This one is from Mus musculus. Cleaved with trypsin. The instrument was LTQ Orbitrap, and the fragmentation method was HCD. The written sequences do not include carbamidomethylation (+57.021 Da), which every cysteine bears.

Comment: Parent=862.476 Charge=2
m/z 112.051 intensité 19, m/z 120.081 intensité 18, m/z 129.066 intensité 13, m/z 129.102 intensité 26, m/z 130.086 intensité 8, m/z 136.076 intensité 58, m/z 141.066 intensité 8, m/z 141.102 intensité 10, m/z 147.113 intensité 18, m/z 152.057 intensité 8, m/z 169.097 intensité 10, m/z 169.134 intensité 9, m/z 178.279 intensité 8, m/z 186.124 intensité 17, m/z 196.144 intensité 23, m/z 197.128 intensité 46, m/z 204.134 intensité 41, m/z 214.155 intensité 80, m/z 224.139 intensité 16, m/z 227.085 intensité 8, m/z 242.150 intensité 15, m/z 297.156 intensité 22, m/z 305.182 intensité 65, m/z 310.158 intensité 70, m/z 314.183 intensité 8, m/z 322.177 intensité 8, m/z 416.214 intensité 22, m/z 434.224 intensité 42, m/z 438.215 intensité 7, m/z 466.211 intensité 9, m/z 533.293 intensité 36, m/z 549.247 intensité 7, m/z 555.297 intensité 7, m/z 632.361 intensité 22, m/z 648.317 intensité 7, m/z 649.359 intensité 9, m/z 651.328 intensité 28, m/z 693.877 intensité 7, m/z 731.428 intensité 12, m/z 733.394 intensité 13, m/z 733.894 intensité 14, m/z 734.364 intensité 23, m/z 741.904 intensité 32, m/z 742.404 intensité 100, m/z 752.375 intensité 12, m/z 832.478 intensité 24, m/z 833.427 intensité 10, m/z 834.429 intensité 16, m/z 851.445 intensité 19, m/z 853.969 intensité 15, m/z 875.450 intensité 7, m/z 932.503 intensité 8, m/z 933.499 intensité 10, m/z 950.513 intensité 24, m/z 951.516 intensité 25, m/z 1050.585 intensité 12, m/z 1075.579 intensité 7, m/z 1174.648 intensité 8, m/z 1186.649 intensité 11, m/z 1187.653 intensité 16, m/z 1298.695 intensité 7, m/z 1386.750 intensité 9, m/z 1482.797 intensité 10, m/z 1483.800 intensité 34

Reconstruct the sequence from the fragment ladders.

Precursor record: m/z 862.476 | charge 2+ | neutral mass 1722.937 Da.

Starting from water plus a proton (19.018), the y series reads from the C-terminus:
y1 147.113: +128.095 = K
y2 204.134: +57.021 = G
y3 305.182: +101.048 = T
y4 434.224: +129.042 = E
y5 533.293: +99.069 = V
y6 632.361: +99.068 = V
y7 731.428: +99.067 = V
y8 832.478: +101.050 = T
y9 1186.649: +354.171 = K(+226.08)
y ion 1482.797: +296.148 = a gap, left open
Intact peptide (MH+) less the final y ion: 241.15 = a gap, perhaps L/I + Q

That gives <gap 241.15><gap 296.148>K[+226.0776]TVVVETGK; these steps do not settle the rest.

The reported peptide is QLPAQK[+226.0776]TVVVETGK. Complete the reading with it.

241.15: QL, 241.143 by calculation
296.148: PAQ, 296.148 by calculation
Whole peptide: calculated 1722.934 Da, measured 1722.937.

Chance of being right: 0.90
Assigned peaks: a2 at 214.16, y3 at 305.18, y4 at 434.22, y2 at 204.13, y5 at 533.29, y12++ at 741.90, internal-PAQK[+226.0776] at 651.33, y1-H2O at 129.10, y8 at 832.48, y6 at 632.36, y4-H2O at 416.21, internal-PAQ at 297.16, internal-PAQK[+226.0776]TV at 851.45, y1 at 147.11, y2-H2O at 186.12, b2-H2O at 224.14, p-NH3++ at 853.97, b2 at 242.15, y12-NH3++ 13C at 733.89, y12-NH3++ at 733.39, internal-PAQK[+226.0776]T at 752.38, y7 at 731.43, y9 at 1186.65, y12 at 1482.80, y1-NH3 at 130.09, b3-NH3 at 322.18, internal-K[+226.0776]TV at 555.30, b6-NH3 at 875.45